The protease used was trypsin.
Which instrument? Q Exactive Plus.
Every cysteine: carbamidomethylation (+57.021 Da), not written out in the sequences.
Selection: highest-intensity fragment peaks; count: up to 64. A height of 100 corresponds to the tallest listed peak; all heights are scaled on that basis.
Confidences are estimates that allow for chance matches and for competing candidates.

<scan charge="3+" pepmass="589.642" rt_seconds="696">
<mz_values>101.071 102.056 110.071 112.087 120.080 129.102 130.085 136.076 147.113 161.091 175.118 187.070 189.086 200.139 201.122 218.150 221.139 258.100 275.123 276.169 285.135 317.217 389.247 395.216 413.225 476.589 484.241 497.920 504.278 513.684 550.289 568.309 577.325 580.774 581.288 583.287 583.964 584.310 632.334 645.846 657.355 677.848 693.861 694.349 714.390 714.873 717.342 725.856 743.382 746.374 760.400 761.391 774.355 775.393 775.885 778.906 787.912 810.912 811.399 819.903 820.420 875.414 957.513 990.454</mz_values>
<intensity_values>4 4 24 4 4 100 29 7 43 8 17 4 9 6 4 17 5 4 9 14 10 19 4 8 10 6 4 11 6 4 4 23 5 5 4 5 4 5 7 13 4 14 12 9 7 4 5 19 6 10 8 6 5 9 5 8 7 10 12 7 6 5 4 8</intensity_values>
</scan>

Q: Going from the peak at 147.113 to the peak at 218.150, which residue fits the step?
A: They sit 71.037 apart, and that matches alanine (A) (residue mass 71.037).

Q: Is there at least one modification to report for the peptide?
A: Yes. Mods: oxidation on M5.

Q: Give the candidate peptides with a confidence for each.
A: KFHHM[Oxidation]LSGRPQDVAK
Est. probability: 0.99

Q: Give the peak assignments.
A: 101.071: imm Q; 110.071: imm H; 112.087: imm R-17; 120.080: imm F; 129.102: y1-18; 130.085: y1-17; 147.113: y1; 200.139: y2-18; 201.122: y2-17; 218.150: y2; 275.123: int HH; 276.169: b2; 285.135: int FH; 317.217: y3; 395.216: b3-18; 413.225: b3; 497.920: y13(3+); 550.289: b4; 568.309: prec-64(3+); 583.964: prec-17(3+); 645.846: y12-64(2+); 657.355: y6; 677.848: y12(2+); 717.342: b12-17(2+); 725.856: b12(2+); 746.374: y13(2+); 775.393: b13(2+); 787.912: y14-64(2+); 810.912: b14(2+); 811.399: y14-17(2+); 819.903: y14(2+); 957.513: y9